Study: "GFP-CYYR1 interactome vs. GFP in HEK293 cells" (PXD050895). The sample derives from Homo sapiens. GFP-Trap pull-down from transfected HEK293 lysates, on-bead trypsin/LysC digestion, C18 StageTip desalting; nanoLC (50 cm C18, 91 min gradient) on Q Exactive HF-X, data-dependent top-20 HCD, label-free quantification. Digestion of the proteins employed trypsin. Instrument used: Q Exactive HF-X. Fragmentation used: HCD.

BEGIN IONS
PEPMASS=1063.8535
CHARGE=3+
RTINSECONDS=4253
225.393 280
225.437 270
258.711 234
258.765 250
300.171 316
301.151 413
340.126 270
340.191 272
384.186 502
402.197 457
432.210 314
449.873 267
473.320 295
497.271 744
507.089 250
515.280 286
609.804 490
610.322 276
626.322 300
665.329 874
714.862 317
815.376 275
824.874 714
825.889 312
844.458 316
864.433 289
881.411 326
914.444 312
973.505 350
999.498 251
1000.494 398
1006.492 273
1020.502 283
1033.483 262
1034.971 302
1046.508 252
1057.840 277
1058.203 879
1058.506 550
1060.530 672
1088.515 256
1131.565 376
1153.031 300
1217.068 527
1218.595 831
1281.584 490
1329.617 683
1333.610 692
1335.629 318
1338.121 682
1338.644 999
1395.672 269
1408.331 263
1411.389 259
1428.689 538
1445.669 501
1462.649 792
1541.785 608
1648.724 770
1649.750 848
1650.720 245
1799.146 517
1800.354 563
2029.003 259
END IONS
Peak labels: 300.171 is int. IW | 301.151 is b3 | 384.186 is b4-H2O | 402.197 is b4 | 473.320 is y4 | 497.271 is b5-H2O | 515.280 is b5 | 609.804 is y11++ | 665.329 is b12++ | 714.862 is b13++ | 824.874 is y14++ | 844.458 is y7 | 864.433 is b15++ | 881.411 is y15++ | 973.505 is y8 | 1006.492 is y26+++ | 1057.840 is p-H2O+++ | 1060.530 is y9 | 1088.515 is y19++ | 1131.565 is y10 | 1153.031 is y20++ | 1217.068 is y21++ | 1218.595 is y11 | 1281.584 is y22++ | 1329.617 is y23-NH3++ | 1333.610 is y12 | 1338.121 is y23++ | 1428.689 is b13 | 1445.669 is y13-NH3 | 1462.649 is y13 | 1541.785 is b14 | 1648.724 is y14
Leading candidate: TAQTILEKEAEDVIWEDSASENQEGLRK 0.99
Explained intensity: 58%; Bonds covered: 19 of 27; From protein: Ribonuclease H2 subunit A (RNASEH2A, O75792); Measured neutral mass: 3188.539 Da; Order not shown by the fragments: T1-A2, A10-D12, N22-E24, G25-K28